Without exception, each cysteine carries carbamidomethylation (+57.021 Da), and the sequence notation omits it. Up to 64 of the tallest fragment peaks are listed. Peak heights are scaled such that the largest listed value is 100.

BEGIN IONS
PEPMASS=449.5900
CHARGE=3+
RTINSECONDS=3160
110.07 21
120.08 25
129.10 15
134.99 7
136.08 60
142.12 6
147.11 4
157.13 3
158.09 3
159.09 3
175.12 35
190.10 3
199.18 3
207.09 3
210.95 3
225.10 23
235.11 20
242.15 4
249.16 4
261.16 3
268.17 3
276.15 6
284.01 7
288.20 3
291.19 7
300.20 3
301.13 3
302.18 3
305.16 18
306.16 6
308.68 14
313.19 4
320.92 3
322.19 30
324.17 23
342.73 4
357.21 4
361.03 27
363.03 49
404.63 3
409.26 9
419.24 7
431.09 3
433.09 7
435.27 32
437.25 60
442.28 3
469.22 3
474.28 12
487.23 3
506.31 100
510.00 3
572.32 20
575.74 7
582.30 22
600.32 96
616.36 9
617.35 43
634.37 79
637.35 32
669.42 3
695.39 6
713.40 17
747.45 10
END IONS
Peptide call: HSVIYIQAIFR (prob. 0.90)
Modified residues: none
Chemical formula: C64H99N17O15
Backbone bonds with an ion: 9 of 10
Source protein: Abnormal spindle-like microcephaly-associated protein (ASPM, Q8IZT6)
Location: 2241-2251
Species: Homo sapiens
Neutral mass: 1345.748 Da
Stretches of unproven order: H1-S2
Peak labels: 506.31: y4 | 600.32: b5 | 634.37: y5 | 437.25: b4 | 136.08: imm Y | 617.35: y5-NH3 | 175.12: y1 | 435.27: y3 | 322.19: y2 | 120.08: imm F | 225.10: b2 | 324.17: b3 | 582.30: b5-H2O | 110.07: imm H | 572.32: a5 | 305.16: y2-NH3 | 713.40: b6 | 747.45: y6 | 409.26: a4 | 419.24: b4-H2O | 306.16: b3-H2O | 695.39: b6-H2O | 313.19: internal-IQA | 357.21: b6^2 | 242.15: internal-IQ | 158.09: y1-NH3 | 300.20: internal-SVI | 207.09: b2-H2O | 261.16: internal-IF

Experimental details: Origin (species): Homo sapiens. Protein digestion was performed with trypsin. Fragmentation type: HCD.